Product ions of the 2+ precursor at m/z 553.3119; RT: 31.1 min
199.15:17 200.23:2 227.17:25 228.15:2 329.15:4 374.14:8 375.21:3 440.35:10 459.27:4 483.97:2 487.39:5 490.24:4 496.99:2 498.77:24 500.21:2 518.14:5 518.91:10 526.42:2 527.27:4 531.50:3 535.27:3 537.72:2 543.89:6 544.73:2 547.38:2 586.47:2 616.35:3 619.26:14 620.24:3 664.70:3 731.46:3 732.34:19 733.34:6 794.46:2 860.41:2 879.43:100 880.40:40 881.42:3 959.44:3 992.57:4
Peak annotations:
375.21,y3
490.24,y4
619.26,y5
732.34,y6
879.43,y7
440.35,y7++
992.57,y8
227.17,b2
374.14,b3
487.39,b4
616.35,b5
731.46,b6
860.41,b7
959.44,b8
199.15,a2
459.27,a4
620.24,y5 M+1
733.34,y6 M+1
880.40,y7 M+1
Best candidate: ILFIEDEVK
Estimated confidence: 99%
Modifications: none
Formula: C52H84N10O16
Calculated mass: 1104.6067 Da
Precursor error: +2.3 ppm
Bond coverage: 8 of 8
From protein: Stage 0 sporulation protein A homolog (B2M23_15580, A0A0U2MG66)

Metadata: Sample organism: Eubacterium limosum. Conditions of this sample: strain: ATCC 8486; genome: CP019962.1; material: cells; treatment: gamma-butyrobetaine as growth substrate; dose: 50 mM; medium: defined anaerobic low salt medium. The proteins underwent trypsin digestion. MS used: Orbitrap Fusion. Fragment m/z values are accurate only to about 0.5.